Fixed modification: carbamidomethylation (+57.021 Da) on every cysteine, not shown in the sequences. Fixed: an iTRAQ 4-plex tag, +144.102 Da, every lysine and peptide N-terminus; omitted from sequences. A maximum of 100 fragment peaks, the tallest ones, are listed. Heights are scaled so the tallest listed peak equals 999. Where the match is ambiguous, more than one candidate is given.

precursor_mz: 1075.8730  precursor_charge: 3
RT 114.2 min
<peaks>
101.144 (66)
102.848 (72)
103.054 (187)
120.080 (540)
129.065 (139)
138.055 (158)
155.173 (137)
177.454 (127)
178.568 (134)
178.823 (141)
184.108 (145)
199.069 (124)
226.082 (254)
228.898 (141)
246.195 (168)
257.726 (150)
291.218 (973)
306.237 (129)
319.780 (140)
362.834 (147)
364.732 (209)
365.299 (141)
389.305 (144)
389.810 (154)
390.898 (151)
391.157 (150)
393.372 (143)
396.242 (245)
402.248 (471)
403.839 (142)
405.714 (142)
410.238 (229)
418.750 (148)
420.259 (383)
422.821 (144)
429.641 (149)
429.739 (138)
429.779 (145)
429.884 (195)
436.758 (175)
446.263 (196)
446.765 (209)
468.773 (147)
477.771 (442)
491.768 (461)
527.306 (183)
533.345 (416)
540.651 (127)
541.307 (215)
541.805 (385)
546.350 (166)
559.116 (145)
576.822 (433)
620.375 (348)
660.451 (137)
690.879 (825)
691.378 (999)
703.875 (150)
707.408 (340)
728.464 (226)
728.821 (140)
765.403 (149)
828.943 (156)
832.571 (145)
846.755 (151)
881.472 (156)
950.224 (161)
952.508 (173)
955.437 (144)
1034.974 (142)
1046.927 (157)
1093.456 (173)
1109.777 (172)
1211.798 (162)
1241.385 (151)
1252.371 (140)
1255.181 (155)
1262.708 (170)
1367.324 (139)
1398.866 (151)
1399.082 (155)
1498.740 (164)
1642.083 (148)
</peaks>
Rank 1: EKLCYVALDFENEMATAASSSSLEK [confident]
Modifications: only the fixed ones | Chemical formula: C131[13C]9H225N32[15N]3O47S2 | Matched intensity: 41% | Bond coverage: 14 of 24 | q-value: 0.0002 | Observed mass: 3224.597 Da
Fragment annotation:
291.218 y1 +K
420.259 y2 +E
533.345 y3 +L
620.375 y4 +S
707.408 y5 +S
881.472 y7 +SS
952.508 y8 +A
546.350 b2 +EK
410.238 b4^2+ +LC
491.768 b5^2+ +Y
541.307 b6^2+ +V
576.822 b7^2+ +A
690.879 b9^2+ +LD
828.943 b11^2+ +FE
402.248 y2-H2O
120.080 F immonium
691.378 b9^2+ isotope

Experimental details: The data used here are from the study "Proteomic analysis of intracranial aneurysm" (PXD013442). Material from Homo sapiens was analysed. Sample details: material: brain vessel tissue; groups in itraq mix: control and three intracranial aneurysm subgroups (pooled). The proteins were cleaved with trypsin. Instrument = LTQ Orbitrap; fragmentation = HCD.